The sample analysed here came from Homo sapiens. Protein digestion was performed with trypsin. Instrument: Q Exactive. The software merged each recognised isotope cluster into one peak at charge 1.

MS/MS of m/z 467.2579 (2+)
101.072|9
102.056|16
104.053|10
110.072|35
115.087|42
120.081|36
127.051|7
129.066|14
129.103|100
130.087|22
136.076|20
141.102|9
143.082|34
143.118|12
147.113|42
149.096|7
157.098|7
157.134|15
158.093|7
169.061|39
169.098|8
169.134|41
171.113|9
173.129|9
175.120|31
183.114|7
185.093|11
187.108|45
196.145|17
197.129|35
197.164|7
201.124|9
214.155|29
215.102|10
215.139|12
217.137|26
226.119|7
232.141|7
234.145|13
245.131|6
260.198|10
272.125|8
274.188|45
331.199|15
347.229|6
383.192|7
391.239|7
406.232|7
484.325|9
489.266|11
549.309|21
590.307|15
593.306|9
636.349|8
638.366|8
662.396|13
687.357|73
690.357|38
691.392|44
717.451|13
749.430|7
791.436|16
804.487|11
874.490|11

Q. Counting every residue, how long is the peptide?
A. Number of residues: 9.

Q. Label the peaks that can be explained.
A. imm. E = 102.06; imm. M = 104.05; a2+ = 115.09; y1-H2O+ = 129.10; y1-NH3+ = 130.09; b2+ = 143.08; y1+ = 147.11; y2+ = 260.20; b3+ = 272.13; y3+ = 391.24; y5+ = 549.31; y6+ = 662.40; y7+ = 791.44

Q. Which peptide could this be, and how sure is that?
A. AAEISAMLK, 99%